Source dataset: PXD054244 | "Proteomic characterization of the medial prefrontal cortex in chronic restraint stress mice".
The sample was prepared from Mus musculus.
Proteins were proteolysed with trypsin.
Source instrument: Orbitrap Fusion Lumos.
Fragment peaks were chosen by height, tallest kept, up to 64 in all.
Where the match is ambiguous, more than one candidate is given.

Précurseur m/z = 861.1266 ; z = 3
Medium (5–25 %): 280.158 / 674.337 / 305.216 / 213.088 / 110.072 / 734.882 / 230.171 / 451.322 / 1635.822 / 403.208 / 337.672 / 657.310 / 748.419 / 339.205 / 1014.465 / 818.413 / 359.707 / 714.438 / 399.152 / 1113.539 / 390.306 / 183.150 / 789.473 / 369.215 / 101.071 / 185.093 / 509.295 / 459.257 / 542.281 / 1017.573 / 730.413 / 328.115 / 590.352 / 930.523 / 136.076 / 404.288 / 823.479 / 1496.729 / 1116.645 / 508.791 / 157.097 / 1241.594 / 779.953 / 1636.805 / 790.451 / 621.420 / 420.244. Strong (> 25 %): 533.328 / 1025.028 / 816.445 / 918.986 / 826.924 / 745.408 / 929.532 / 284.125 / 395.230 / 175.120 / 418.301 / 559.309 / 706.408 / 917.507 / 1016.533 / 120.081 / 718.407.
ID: (+304.21)-LDPDAIPSPIQVIEDDRNNR
Posterior probability: 50%
Alternatives: (+304.21)-IDPDAIPSPIQVIEDDRNNR - 50%
I/L variants: identical fragment masses.
Measured neutral mass: 2580.358 Da
Peak identities for the leading candidate: 101.071 (imm. Q); 157.097 (PS-28 internal); 175.120 (y1); 185.093 (PS internal); 213.088 (DP internal); 280.158 (y4^2); 284.125 (PDA internal); 305.216 (intact tag); 328.115 (DPD internal); 337.672 (y5^2); 339.205 (PIQ internal); 369.215 (AIPS internal); 390.306 (a1); 395.230 (IPSP internal); 399.152 (DPDA internal); 403.208 (y3); 418.301 (b1); 533.328 (b2); 542.281 (y4-17); 559.309 (y4); 657.310 (y5-17); 674.337 (y5); 734.882 (y12^2); 745.408 (b4); 816.445 (b5); 818.413 (y14-17^2); 826.924 (y14^2); 918.986 (y16^2); 929.532 (b6); 1014.465 (y8-17); 1025.028 (y18^2); 1113.539 (y9-17); 1241.594 (y10-17); 1635.822 (y14-17)